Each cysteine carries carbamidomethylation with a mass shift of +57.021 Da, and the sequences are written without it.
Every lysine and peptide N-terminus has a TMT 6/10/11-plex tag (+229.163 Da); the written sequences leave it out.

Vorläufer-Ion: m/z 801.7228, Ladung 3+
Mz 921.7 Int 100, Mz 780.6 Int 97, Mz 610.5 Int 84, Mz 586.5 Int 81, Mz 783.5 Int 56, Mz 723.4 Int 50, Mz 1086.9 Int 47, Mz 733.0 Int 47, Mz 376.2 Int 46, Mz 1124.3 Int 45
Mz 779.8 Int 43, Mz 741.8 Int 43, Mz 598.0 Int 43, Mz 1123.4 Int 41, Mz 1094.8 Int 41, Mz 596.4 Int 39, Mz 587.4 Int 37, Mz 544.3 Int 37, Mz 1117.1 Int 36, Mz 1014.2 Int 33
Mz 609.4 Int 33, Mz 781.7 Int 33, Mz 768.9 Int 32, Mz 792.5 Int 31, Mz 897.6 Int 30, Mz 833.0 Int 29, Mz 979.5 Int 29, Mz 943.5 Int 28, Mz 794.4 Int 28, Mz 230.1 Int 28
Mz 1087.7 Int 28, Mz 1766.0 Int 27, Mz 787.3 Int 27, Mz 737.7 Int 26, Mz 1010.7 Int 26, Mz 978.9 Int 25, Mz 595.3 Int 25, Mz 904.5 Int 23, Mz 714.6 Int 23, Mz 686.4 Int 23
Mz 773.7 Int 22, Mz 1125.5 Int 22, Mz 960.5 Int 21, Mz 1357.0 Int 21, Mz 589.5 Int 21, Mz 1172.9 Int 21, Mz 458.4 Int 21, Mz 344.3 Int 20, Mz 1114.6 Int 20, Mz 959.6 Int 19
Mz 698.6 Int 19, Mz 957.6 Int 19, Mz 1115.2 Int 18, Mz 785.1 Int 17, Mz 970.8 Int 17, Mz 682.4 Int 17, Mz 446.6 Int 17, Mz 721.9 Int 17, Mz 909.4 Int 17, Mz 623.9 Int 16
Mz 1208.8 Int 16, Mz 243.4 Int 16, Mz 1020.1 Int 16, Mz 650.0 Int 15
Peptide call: unidentified
Measured neutral mass: 2402.147 Da

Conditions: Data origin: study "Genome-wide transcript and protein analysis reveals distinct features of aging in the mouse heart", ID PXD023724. The sample originates from Mus musculus. Sample conditions: strain: Diversity Outbred; material: heart; mixed in run: 10 mice of ages 6, 12 and 18 months, both sexes. enzyme=trypsin. Mass spectrometer Orbitrap Fusion, fragmentation CID. Fragment masses are of low resolution, good to about 0.5 m/z.